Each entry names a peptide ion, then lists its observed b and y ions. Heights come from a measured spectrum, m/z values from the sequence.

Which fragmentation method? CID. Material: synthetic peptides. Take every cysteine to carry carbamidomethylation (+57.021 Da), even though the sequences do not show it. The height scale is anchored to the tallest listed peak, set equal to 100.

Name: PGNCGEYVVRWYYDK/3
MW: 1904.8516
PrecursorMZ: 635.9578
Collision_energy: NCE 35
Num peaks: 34
213.11 1 y3++
262.14 4 y2+
269.12 4 b3+
387.68 1 y5++
425.20 7 y3+
429.16 5 b4+
486.18 5 b5+
515.26 4 y7++
564.80 4 y8++
566.76 9 b10++
588.27 12 y4+
615.22 19 b6+
646.33 17 y9++
659.80 3 b11++
710.85 17 y10++
739.36 30 y11++
741.34 14 b12++
774.35 8 y5+
778.28 5 b7+
819.37 25 y12++
822.87 15 b13++
876.40 48 y13++
877.35 15 b8+
880.38 81 b14++
904.91 100 y14++
930.45 2 y6+
976.42 2 b9+
1029.52 5 y7+
1128.58 1 y8+
1132.52 3 b10+
1291.65 1 y9+
1318.60 1 b11+
1420.69 1 y10+
1637.74 1 y12+

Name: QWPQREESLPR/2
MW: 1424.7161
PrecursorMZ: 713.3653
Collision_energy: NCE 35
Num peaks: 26
272.17 16 y2+
301.17 1 y5++
315.15 4 b2+
385.26 6 y3+
412.20 1 b3+
413.20 1 b6++
443.74 4 y7++
472.29 100 y4+
507.77 2 y8++
521.24 2 b8++
540.26 2 b4+
556.30 31 y9++
577.78 2 b9++
601.33 34 y5+
649.34 22 y10++
696.36 60 b5+
730.37 16 y6+
825.40 21 b6+
886.47 3 y7+
954.44 66 b7+
1014.53 1 y8+
1041.47 5 b8+
1111.59 12 y9+
1154.56 22 b9+
1251.61 12 b10+
1297.66 2 y10+

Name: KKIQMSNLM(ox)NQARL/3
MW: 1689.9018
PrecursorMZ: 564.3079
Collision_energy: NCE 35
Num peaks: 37
180.12 3 y3++
244.15 3 y4++
249.67 1 b4++
257.20 3 b2+
288.20 15 y2+
301.17 3 y5++
315.19 2 b5++
359.24 35 y3+
370.28 7 b3+
374.69 16 y6++
415.73 4 b7++
431.23 25 y7++
472.27 25 b8++
487.30 28 y4+
488.26 17 y8++
498.34 48 b4+
531.77 37 y9++
545.79 36 b9++
597.29 9 y10++
601.34 100 y5+
629.38 14 b5+
661.32 7 y11++
666.84 25 b11++
702.36 14 b12++
716.41 15 b6+
748.38 59 y6+
780.41 31 b13++
781.91 28 y13++
830.46 17 b7+
861.46 10 y7+
943.54 12 b8+
975.50 4 y8+
1062.54 2 y9+
1090.57 1 b9+
1193.58 1 y10+
1204.62 1 b10+
1434.72 1 y12+

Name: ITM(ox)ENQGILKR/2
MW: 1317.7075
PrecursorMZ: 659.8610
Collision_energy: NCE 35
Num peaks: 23
215.14 4 b2+
303.21 14 y2+
362.17 3 b3+
414.76 5 y7++
416.30 38 y3+
479.28 5 y8++
491.22 6 b4+
529.38 9 y4+
552.80 87 y9++
572.81 47 b10++
586.40 100 y5+
603.32 93 y10++
605.26 19 b5+
714.46 18 y6+
733.32 7 b6+
790.34 4 b7+
828.51 43 y7+
903.42 7 b8+
957.55 26 y8+
1016.51 6 b9+
1104.58 13 y9+
1144.60 6 b10+
1205.63 1 y10+

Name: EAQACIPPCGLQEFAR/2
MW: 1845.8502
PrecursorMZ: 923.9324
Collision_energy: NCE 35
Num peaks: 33
329.15 1 b3+
393.22 1 y3+
400.18 1 b4+
490.73 1 y8++
522.27 1 y4+
539.26 1 y9++
560.21 2 b5+
587.79 5 y10++
644.33 1 y11++
650.33 2 y5+
673.30 22 b6+
724.34 1 y12++
759.86 1 y13++
763.41 1 y6+
770.35 1 b7+
820.43 2 y7+
823.89 2 y14++
859.41 1 y15++
867.40 1 b8+
980.46 1 y8+
1027.43 1 b9+
1077.51 3 y9+
1084.46 1 b10+
1174.57 100 y10+
1197.54 1 b11+
1287.65 5 y11+
1325.60 1 b12+
1447.68 2 y12+
1454.64 1 b13+
1518.72 1 y13+
1601.71 1 b14+
1646.78 1 y14+
1672.75 1 b15+

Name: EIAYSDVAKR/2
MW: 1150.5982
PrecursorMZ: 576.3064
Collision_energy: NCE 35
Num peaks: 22
175.12 13 y1+
243.13 10 b2+
303.21 21 y2+
314.17 12 b3+
338.19 7 y6++
374.25 17 y3+
419.72 18 y7++
455.24 100 y8++
473.32 29 y4+
477.23 8 b4+
489.25 1 b9++
511.79 36 y9++
564.27 10 b5+
588.35 20 y5+
675.38 74 y6+
679.29 8 b6+
778.36 4 b7+
838.44 46 y7+
849.40 9 b8+
909.48 57 y8+
977.49 8 b9+
1022.56 1 y9+

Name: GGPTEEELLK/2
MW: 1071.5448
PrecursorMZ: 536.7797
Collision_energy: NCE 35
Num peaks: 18
212.10 1 b3+
260.20 9 y2+
313.15 3 b4+
316.19 1 y5++
373.28 6 y3+
431.23 2 y7++
442.19 8 b5+
479.76 100 y8++
502.32 6 y4+
508.27 7 y9++
571.24 2 b6+
631.37 19 y5+
700.28 4 b7+
760.41 15 y6+
813.36 11 b8+
861.46 8 y7+
926.45 16 b9+
958.51 1 y8+